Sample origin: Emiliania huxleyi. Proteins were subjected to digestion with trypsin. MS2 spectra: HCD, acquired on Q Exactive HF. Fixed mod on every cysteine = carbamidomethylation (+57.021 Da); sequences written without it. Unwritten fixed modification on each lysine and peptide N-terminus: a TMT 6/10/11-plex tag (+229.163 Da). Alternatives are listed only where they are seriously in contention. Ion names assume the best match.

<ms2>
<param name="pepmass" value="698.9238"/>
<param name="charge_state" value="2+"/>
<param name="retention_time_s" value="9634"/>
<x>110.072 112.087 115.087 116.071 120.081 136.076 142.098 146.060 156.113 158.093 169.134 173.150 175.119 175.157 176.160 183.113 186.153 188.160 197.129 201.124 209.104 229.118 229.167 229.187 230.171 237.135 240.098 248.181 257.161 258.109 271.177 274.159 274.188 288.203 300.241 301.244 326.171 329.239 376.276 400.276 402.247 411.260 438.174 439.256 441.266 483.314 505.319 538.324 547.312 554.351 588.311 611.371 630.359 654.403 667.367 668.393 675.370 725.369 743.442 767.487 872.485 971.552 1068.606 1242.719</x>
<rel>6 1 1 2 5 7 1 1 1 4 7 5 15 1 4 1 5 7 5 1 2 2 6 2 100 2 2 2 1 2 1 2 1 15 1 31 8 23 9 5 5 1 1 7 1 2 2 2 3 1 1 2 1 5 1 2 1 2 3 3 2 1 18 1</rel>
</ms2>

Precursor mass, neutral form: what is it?
Applying (m/z − 1.00728) × 2 yields 1395.833 Da.

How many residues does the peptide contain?
Residue count: 10.

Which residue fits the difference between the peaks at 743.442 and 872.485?
A gap of 129.043 fits glutamate (E), residue mass 129.043.

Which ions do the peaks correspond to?
* 175.119 = y1 +R
* 274.188 = y2 +V
* 402.247 = y3 +Q
* 630.359 = y5 +VE
* 743.442 = y6 +L
* 872.485 = y7 +E
* 971.552 = y8 +V
* 1068.606 = y9 +P
* 329.239 = b1 +V
* 654.403 = b4 +PVE
* 767.487 = b5 +L
* 158.093 = y1-NH3
* 257.161 = y2-NH3
* 301.244 = a1
* 326.171 = int(PVE)
* 439.256 = int(PVEL)
* 538.324 = int(PVELV)
* 667.367 = int(PVELVE)
* 112.087 = immonium R-NH3
* 230.171 = tag ion

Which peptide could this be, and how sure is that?
- VPVELVEQVR (very high)

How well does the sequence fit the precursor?
We calculate m/z 698.9217, so the error is +3.0 ppm.

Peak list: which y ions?
y1, y2, y3, y5, y6, y7, y8 and y9.